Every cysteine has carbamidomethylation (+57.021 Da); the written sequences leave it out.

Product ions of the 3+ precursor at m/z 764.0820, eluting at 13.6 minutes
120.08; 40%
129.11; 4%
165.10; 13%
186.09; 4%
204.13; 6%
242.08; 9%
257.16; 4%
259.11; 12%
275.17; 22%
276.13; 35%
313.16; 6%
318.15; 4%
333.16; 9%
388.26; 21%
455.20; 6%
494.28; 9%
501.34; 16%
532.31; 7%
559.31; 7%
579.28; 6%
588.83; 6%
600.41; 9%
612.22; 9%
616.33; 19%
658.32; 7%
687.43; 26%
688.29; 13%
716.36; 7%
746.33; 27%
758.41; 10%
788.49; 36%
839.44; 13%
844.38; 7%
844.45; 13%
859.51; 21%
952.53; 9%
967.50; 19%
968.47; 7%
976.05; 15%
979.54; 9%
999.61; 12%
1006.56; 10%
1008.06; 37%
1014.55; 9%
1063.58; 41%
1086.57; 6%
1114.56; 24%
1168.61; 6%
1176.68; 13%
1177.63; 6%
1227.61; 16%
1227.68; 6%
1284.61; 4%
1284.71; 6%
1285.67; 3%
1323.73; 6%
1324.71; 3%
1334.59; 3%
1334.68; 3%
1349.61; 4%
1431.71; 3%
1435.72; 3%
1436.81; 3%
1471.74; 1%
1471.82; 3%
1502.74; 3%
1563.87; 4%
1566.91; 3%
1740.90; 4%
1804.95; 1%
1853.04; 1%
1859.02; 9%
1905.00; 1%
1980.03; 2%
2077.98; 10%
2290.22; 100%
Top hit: FQGVVEHGLFLGM(+15.99)ATSVIIAGK 0.99
PTMs: oxidation on M13
Calculated monoisotopic mass: 2289.2191 Da
Bonds covered: 16 of 21
Precursor neutral mass: 2289.224 Da
Fragment assignments: 120.08 is imm(F), 204.13 is y2+, 257.16 is y3-H2O+, 259.11 is b2-NH3+, 275.17 is y3+, 276.13 is b2+, 318.15 is int(LGM(+15.99)), 333.16 is b3+, 388.26 is y4+, 501.34 is y5+, 588.83 is y12++, 600.41 is y6+, 687.43 is y7+, 716.36 is b13++, 758.41 is p-NH3+++, 788.49 is y8+, 859.51 is y9+, 967.50 is b9+, 976.05 is y20-CH4SO++, 979.54 is y19++, 1006.56 is y10+, 1008.06 is y20++, 1063.58 is y11+, 1086.57 is a10+, 1114.56 is b10+, 1176.68 is y12+, 1323.73 is y13+, 1431.71 is b13+, 1436.81 is y14+, 1502.74 is b14+, 1859.02 is y18+, 2290.22 is p+

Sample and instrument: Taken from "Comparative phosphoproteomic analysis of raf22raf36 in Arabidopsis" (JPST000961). Origin (species): Arabidopsis thaliana. The proteins were cleaved with trypsin. Instrument: TripleTOF 5600.